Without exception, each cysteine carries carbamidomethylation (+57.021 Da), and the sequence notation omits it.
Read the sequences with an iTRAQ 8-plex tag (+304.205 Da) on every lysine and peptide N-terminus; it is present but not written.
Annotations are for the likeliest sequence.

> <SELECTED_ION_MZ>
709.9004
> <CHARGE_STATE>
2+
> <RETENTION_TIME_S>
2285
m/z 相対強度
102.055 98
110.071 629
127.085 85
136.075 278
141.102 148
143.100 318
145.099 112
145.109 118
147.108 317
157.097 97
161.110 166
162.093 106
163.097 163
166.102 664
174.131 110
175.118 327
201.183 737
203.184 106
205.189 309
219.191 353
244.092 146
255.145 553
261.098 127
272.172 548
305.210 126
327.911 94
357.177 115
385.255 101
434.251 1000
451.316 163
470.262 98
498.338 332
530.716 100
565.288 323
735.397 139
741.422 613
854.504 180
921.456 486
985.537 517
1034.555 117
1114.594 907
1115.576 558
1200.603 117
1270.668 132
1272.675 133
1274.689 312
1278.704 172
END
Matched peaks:
ion	m/z
y(1)	175.12
y(2)	272.17
y(3)	385.26
y(4)	498.34
y(7)	741.42
y(8)	854.50
y(9)	985.54
b(1)	434.25
b(2)	565.29
b(4)	735.40
b(6)	921.46
b(7)	1034.56
y(2)-NH3	255.15
int GGE	244.09
int LGGE	357.18
imm E	102.06
tag ion	305.21
Proposed peptide: EMLGGEIIPR
Estimated confidence: firm
Molecular formula: C55[13C]7H107N16[15N]O18S | Mass error: -3.1 ppm | Intensity explained: 43% | Measured neutral mass: 1417.786 Da | Order not fixed by the main ion series: G5-E6

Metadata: The digest was prepared with trypsin. Recorded on Q Exactive.